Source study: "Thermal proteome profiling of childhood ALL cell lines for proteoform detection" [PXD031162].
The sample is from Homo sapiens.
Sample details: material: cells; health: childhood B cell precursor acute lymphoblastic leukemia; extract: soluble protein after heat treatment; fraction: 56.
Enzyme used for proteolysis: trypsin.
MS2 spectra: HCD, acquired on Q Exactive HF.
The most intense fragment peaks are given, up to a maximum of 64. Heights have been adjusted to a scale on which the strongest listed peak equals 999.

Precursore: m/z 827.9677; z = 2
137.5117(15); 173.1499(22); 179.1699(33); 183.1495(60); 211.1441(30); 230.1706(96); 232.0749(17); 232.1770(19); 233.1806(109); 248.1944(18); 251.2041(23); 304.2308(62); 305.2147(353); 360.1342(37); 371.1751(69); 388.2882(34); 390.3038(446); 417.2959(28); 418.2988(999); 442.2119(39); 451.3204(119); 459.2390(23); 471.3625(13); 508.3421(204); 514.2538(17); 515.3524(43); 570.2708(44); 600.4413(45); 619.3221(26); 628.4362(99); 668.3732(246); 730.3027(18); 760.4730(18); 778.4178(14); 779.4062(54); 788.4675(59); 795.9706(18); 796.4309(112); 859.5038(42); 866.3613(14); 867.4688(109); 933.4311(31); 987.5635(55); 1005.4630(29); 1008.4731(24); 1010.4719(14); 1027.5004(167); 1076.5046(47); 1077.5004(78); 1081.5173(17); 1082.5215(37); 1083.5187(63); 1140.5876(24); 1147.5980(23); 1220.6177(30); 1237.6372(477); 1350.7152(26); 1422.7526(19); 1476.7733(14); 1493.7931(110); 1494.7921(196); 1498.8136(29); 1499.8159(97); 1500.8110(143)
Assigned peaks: 183.1495 is internal PI-CO, 211.1441 is internal PI, 232.0749 is internal C[Carbamidomethyl]A, 305.2147 is whole tag, 360.1342 is internal C[Carbamidomethyl]AQ, 371.1751 is internal PIC[Carbamidomethyl], 390.3038 is a1, 418.2988 is b1, 442.2119 is internal PIC[Carbamidomethyl]A, 451.3204 is y1, 508.3421 is y2, 514.2538 is y6^2, 515.3524 is b2, 570.2708 is internal PIC[Carbamidomethyl]AQ, 600.4413 is a3, 619.3221 is y8^2, 628.4362 is b3, 668.3732 is y3, 730.3027 is internal PIC[Carbamidomethyl]AQC[Carbamidomethyl], 760.4730 is a4, 778.4178 is y4-H2O, 779.4062 is y4-NH3, 788.4675 is b4, 796.4309 is y4, 859.5038 is b5, 867.4688 is y5, 987.5635 is b6, 1010.4719 is y6-NH3, 1027.5004 is y6, 1140.5876 is y7, 1147.5980 is b7, 1220.6177 is y8-NH3, 1237.6372 is y8
Best match: [TMTpro]-LPIC[Carbamidomethyl]AQC[Carbamidomethyl]GK[TMTpro]
Probability correct: 99%
Modified residues: a TMTpro tag on the N-terminus, carbamidomethylation on C4, carbamidomethylation on C7 and a TMTpro tag on K9
Molecular formula: C59[13C]14H125N15[15N]4O19S2
Calculated monoisotopic mass: 1653.9192 Da
Precursor mass error: +1.0 ppm
Precursor neutral mass: 1653.921 Da